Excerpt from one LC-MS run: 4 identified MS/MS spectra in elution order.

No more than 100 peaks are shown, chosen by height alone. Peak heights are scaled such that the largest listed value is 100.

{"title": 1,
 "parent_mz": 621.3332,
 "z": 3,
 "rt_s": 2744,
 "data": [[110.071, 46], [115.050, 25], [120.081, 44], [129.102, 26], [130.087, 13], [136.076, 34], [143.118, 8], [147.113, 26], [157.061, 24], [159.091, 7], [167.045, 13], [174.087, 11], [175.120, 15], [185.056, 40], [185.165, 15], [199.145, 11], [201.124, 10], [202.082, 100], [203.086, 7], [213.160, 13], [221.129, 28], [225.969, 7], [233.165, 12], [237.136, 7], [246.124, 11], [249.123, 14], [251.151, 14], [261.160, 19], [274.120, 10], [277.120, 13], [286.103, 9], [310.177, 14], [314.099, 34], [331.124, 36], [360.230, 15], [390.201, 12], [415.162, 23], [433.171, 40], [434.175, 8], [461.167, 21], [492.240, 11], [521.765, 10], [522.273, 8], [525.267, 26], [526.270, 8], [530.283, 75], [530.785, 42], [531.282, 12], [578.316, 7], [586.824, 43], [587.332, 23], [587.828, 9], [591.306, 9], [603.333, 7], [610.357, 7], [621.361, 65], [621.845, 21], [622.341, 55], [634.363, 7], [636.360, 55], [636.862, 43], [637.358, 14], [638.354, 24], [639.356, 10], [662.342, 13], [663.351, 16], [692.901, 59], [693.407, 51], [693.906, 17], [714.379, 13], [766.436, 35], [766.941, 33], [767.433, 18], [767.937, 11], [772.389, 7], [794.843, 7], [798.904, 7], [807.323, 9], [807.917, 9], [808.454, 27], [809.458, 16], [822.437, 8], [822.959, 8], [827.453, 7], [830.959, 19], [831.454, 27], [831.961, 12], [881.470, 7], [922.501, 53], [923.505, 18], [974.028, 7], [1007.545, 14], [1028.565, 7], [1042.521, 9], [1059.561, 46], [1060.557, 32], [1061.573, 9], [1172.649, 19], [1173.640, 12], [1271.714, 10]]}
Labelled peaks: b2 (202.082), y9²⁺ (530.283), y12²⁺ (692.901), y11²⁺ (636.360), y8 (922.501), y12²⁺+i (693.407), H immonium (110.071), y9 (1059.561), F immonium (120.081), y11²⁺+i (636.862), y10²⁺ (586.824), y9²⁺+i (530.785), b2-NH3 (185.056), b3 (331.124), y13²⁺ (766.436), b3-NH3 (314.099), Y immonium (136.076), y13²⁺+i (766.941), y9+i (1060.557), y14²⁺+i (831.454), y7 (808.454), y1-H2O (129.102), y1 (147.113), y4 (525.267), y5 (638.354), b4-NH3 (461.167), y10 (1172.649), y14²⁺ (830.959), int FI (261.160), y8+i (923.505), y12²⁺+2i (693.906), y7+i (809.458), int IV-CO (185.165), int FIV (360.230), y2 (310.177), int EF-CO (249.123), int IH (251.151), y11²⁺+2i (637.358), int EF (277.120), y1-NH3 (130.087), int IV (213.160), int EFI (390.201), int FI-CO (233.165), y14²⁺+2i (831.961), y9²⁺+2i (531.282), a2 (174.087), y5+i (639.356), y11 (1271.714), y9-NH3²⁺ (521.765), y9-NH3 (1042.521), y4+i (526.270), y14-NH3²⁺ (822.437), b2+i (203.086), y10-NH3²⁺ (578.316)
Candidate: SNEFIVIHNGIITNYK, 0.99
Formula: C85H132N22O25

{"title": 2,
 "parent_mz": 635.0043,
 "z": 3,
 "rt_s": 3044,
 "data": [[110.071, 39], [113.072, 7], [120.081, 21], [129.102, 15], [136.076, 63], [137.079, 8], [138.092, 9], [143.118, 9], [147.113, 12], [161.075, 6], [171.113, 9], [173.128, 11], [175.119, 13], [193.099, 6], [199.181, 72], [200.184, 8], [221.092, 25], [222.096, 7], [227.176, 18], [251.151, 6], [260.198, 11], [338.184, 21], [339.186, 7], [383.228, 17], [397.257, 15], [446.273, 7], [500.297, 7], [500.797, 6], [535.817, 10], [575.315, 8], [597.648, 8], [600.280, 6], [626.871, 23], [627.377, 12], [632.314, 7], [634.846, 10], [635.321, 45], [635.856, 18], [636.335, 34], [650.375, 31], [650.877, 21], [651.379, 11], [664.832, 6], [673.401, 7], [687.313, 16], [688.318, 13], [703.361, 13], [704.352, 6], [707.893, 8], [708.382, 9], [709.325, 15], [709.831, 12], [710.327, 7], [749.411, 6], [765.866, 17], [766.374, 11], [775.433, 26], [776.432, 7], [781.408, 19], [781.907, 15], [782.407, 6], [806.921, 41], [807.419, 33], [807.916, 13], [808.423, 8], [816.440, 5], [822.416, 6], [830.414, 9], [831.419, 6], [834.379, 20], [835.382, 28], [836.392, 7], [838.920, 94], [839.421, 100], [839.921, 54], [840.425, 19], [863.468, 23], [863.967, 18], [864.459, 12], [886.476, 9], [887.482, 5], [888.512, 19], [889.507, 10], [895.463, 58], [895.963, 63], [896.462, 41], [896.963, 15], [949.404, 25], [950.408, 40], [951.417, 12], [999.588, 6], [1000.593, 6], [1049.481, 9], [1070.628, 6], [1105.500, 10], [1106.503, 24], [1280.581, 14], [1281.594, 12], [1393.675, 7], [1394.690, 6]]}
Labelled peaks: y13²⁺+i (839.421), y13²⁺ (838.920), a2 (199.181), y14²⁺+i (895.963), Y immonium (136.076), y14²⁺ (895.463), y13²⁺+2i (839.921), y13-CH4SO²⁺ (806.921), y14²⁺+2i (896.462), H immonium (110.071), y13-CH4SO²⁺+i (807.419), y10²⁺ (650.375), y14-CH4SO²⁺ (863.468), y10²⁺+i (650.877), y12²⁺ (781.408), y13²⁺+3i (840.425), y14-CH4SO²⁺+i (863.967), b2 (227.176), y3 (397.257), y12²⁺+i (781.907), y14²⁺+3i (896.963), y1-H2O (129.102), y13-CH4SO²⁺+2i (807.916), y1 (147.113), y2 (260.198), y10²⁺+2i (651.379), y13-NH3²⁺ (830.414), y13-CH4SO²⁺+3i (808.423), a2+i (200.184), y11²⁺ (707.893), Y immonium+i (137.079), y5 (673.401), b11 (1393.675), b13²⁺ (822.416), b11+i (1394.690), y12²⁺+2i (782.407), y12-CH4SO²⁺ (749.411)
Candidate: ILDM(+15.99)DIRDEIYIHLK, 0.99
Formula: C85H139N21O26S

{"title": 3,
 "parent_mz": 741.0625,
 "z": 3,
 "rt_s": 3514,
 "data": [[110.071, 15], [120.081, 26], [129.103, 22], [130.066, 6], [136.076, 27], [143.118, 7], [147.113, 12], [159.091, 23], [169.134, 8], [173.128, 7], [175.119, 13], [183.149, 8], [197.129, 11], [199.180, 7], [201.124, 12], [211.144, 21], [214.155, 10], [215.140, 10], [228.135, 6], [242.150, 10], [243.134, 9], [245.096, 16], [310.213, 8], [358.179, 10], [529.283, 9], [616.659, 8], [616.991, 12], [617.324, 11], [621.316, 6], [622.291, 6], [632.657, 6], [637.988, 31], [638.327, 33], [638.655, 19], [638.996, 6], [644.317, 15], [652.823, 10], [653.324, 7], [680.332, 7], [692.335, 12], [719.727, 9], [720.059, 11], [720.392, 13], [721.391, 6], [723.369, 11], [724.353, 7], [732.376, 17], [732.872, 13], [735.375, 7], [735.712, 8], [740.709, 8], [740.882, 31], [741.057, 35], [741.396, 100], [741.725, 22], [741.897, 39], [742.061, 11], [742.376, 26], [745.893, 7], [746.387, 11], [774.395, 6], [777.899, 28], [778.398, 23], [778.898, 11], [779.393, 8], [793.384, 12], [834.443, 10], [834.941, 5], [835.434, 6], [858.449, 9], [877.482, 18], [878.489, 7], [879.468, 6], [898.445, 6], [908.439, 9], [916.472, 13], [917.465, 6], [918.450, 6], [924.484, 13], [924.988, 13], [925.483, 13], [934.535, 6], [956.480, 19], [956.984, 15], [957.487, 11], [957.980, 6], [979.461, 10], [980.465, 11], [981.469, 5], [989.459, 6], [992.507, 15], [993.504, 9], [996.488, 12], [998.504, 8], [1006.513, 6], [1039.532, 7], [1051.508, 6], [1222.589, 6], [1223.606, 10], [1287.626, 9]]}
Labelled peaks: p³⁺ (741.057), y17³⁺+i (638.327), y17³⁺ (637.988), y14²⁺ (777.899), Y immonium (136.076), y14²⁺+i (778.398), b2 (211.144), y17²⁺ (956.480), y17²⁺+i (956.984), y11²⁺ (644.317), H immonium (110.071), y1 (175.119), y17-CH4SO²⁺+i (924.988), y17-CH4SO²⁺ (924.484), p-CH4SO³⁺+2i (720.392), y17-CH4SO²⁺+2i (925.483), p-CH4SO³⁺+i (720.059), y17²⁺+2i (957.487), y14²⁺+2i (778.898), int PM(+15.99)L (358.179), y15²⁺ (834.443), p-CH4SO³⁺ (719.727), y7 (858.449), y11 (1287.626), a2 (183.149), p-NH3³⁺+i (735.712), b3 (310.213), y14²⁺+3i (779.393), y14-CH4SO²⁺ (745.893), p-NH3³⁺ (735.375), b9 (934.535), y17²⁺+3i (957.980), y15²⁺+i (834.941)
Candidate: IPVPM(+15.99)LPGLPM(+15.99)ANHGNYIVR, 0.90
Formula: C100H161N27O26S2

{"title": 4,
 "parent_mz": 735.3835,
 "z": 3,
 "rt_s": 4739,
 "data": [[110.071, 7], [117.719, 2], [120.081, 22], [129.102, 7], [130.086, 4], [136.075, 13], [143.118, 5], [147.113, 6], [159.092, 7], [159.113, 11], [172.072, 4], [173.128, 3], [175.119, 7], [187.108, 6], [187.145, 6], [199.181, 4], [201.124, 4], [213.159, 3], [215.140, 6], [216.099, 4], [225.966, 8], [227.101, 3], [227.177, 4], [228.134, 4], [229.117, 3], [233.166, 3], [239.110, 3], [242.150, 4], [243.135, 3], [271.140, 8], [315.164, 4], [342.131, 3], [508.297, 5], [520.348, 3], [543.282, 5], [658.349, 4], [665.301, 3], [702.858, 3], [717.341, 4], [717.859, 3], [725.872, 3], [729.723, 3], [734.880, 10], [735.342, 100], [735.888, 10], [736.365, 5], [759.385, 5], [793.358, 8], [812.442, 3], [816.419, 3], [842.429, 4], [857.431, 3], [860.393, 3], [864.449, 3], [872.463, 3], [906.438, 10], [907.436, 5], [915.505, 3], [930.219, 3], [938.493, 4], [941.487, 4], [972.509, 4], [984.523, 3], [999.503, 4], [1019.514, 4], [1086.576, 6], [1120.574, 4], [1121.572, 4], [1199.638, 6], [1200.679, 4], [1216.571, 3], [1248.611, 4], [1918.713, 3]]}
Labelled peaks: a2 (159.113), y7 (906.438), y6 (793.358), y1-H2O (129.102), y1 (147.113), b2 (187.108), b5 (543.282), y7+i (907.436), y9 (1120.574), y1-NH3 (130.086), y8 (1019.514), b9-H2O (938.493), y10 (1248.611), y9+i (1121.572), b3 (315.164), y5 (665.301), b8 (857.431)
Candidate: SVQDLTNVVQTLLQQM(+15.99)QDK, 0.90
Formula: C92H158N26O34S

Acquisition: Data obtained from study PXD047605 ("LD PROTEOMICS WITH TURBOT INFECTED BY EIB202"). The sample was prepared from Scophthalmus maximus. Sample details: material: liver lipid droplets; time: 48 hours post-injection; treatment: PBS injection (control). Proteins were digested with trypsin. Mass spectrometer Q Exactive HF, fragmentation HCD.